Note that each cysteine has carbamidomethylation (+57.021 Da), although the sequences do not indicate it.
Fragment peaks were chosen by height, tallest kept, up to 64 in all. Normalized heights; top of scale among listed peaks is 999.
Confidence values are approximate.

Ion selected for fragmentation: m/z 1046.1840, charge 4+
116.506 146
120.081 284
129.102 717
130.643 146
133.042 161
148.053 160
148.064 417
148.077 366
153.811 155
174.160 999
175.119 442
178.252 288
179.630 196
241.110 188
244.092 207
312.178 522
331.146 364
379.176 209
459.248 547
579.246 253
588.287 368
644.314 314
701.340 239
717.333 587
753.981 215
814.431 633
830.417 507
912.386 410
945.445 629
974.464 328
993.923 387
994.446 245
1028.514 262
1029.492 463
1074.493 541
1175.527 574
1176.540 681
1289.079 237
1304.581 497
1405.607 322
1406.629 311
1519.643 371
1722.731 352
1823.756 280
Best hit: KNQLCGLCGNNDDESTNEFYTSDNTETEDIEEFHR
Assignment confidence: 90%
Mods: only the fixed ones
Calculated mass: 4180.7134 Da
Bonds covered: 16 of 34
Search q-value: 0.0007
Taxon: Caenorhabditis elegans
Neutral mass: 4180.707 Da
Marked peaks: 120.081 immonium F, 133.042 immonium C(cam), 148.077 y_2-NH3(2+), 175.119 y_1, 244.092 internal NE, 312.178 y_2, 331.146 internal LCG, 459.248 y_3, 588.287 y_4, 644.314 b_5, 701.340 b_6, 717.333 y_5, 814.431 b_7, 830.417 y_6, 945.445 y_7, 974.464 b_8, 1074.493 y_8, 1175.527 y_9, 1176.540 y_9 isotope, 1304.581 y_10, 1405.607 y_11, 1519.643 y_12

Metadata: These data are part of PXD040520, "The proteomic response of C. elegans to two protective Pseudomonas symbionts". Source species: Caenorhabditis elegans. Enzyme: trypsin. Tandem mass spectra were obtained on Orbitrap Fusion Lumos by means of HCD fragmentation.